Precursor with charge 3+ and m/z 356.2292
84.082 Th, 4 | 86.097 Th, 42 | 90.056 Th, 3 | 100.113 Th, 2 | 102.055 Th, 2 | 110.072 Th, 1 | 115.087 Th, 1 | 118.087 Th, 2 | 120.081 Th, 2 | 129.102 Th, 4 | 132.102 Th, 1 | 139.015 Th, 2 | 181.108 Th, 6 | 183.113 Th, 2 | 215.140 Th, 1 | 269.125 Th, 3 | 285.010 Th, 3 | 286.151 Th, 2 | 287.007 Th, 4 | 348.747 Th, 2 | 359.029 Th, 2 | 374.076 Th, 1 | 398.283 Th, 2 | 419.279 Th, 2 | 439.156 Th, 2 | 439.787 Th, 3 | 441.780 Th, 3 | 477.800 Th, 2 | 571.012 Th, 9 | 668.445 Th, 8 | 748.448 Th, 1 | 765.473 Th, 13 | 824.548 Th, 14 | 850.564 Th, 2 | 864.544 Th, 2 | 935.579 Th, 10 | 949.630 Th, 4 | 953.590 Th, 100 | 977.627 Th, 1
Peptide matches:
- IERPIRIVA - almost certain, 99%
Modifications: none | Theoretical neutral mass: 1065.6659 Da | Precursor error: -0.1 ppm | Explained intensity: 76% | Bond coverage: 6 of 8 | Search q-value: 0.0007 | Protein: U5 small nuclear ribonucleoprotein 200 kDa helicase (SNRNP200, O75643) | Observed mass: 1065.666 Da
Peak labels: 86.097 is imm L/I, 90.056 is y(1), 102.055 is imm E, 215.140 is a(2), 286.151 is internal-ER, 439.787 is b(7)^2, 668.445 is y(6), 748.448 is b(6)-NH3, 765.473 is b(6), 824.548 is y(7), 935.579 is y(8)-H2O, 949.630 is a(8), 953.590 is y(8), 977.627 is b(8)

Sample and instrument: Sample source (organism): Homo sapiens. Conditions of this sample: material: ovarian tumor tissue; clinical group: high-grade serous ovarian carcinoma; extract: MHC class I immunoprecipitated peptides (W6/32). The peptides were not produced by a protease digestion step. Acquired on Q Exactive HF.